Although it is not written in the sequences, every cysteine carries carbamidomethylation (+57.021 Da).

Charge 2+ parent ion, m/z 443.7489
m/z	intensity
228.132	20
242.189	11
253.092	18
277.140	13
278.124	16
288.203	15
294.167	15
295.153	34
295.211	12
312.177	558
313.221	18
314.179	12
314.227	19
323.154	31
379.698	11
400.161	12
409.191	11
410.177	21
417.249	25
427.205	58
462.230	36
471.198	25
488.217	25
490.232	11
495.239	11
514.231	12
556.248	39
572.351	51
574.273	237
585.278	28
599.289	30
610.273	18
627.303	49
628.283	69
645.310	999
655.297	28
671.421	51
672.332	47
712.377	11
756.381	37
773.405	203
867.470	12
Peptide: LKAFDHR (prob. 0.99)
Precursor error: +1.3 ppm; Share of listed intensity explained: 81%; Organism: Caulobacter vibrioides
Marked peaks: y2 = 312.18, y3 = 427.21, y4 = 574.27, y5 = 645.31, y6 = 773.41, b2 = 242.19, b3 = 313.22, b6 = 712.38, y2-18 = 294.17, y2-17 = 295.15, y3-18 = 409.19, y3-17 = 410.18, y5-18 = 627.30, y5-17 = 628.28, y6-17 = 756.38, b3-18 = 295.21, int. DH = 253.09, int. FDH = 400.16, int. AFDH = 471.20

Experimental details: The sample analysed here came from Caulobacter vibrioides NA1000. Conditions of this sample: strain: NA1000; material: whole cells. Digestion of the proteins employed trypsin. Instrument = timsTOF Pro.